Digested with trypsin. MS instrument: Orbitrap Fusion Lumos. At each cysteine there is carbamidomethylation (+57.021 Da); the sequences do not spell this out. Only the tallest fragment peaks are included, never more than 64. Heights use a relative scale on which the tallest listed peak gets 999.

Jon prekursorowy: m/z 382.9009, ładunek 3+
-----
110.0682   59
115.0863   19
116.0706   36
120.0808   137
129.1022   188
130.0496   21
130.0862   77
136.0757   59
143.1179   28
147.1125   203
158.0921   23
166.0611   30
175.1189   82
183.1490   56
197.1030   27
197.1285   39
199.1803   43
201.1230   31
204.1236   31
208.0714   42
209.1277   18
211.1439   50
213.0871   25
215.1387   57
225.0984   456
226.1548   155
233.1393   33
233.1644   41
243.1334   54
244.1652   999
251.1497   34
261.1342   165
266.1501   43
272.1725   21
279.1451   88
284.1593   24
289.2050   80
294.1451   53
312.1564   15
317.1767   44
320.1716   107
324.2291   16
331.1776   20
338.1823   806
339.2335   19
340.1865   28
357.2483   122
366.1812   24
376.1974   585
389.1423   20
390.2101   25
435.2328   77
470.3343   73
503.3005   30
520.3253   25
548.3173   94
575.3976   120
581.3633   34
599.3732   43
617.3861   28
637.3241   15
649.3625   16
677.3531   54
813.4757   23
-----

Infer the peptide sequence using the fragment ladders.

The precursor is at m/z 382.9009, its charge is 3+, and its neutral mass is 1145.681 Da.

y ladder from the C-terminus, baseline water + proton = 19.018:
y1 147.1125: +128.0947 = K
y2 244.1652: +97.0527 = P
y3 357.2483: +113.0831 = L/I
y4 470.3343: +113.0860 = L/I
y5 599.3732: +129.0389 = E
The gap from the last y ion to the whole peptide (MH+) is 547.31, which corresponds to unidentified residues

Series: b; read from: N-terminus; start: a proton (1.007):
b2 225.0984: +224.0911 = a gap that could be H + S
b3 338.1823: +113.0839 = L/I
b4 435.2328: +97.0505 = P
b5 548.3173: +113.0845 = L/I
b6 677.3531: +129.0358 = E

Result: {224.0911}LPLELLPK, incomplete where a mass is shown. L stands for leucine or isoleucine, which have the same mass.

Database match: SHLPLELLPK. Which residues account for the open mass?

224.0911: SH, 224.091 by calculation
Its calculated mass is 1145.681 Da, and the precursor gives 1145.681.

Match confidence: confident
Annotation:
y1-H2O 129.10
y1-NH3 130.09
y1 147.11
int(LP-CO) 183.15
a2 197.10
int(LP) 211.14
int(LE-CO) 215.14
b2 225.10
y2-H2O 226.15
int(LE) 243.13
y2 244.17
int(HL) 251.15
b3-H2O 320.17
int(LPL) 324.23
b3 338.18
int(PLE) 340.19
y3 357.25
b4 435.23
y4 470.33
a5 520.33
b5 548.32
y5-H2O 581.36
y5 599.37
a6 649.36
b6 677.35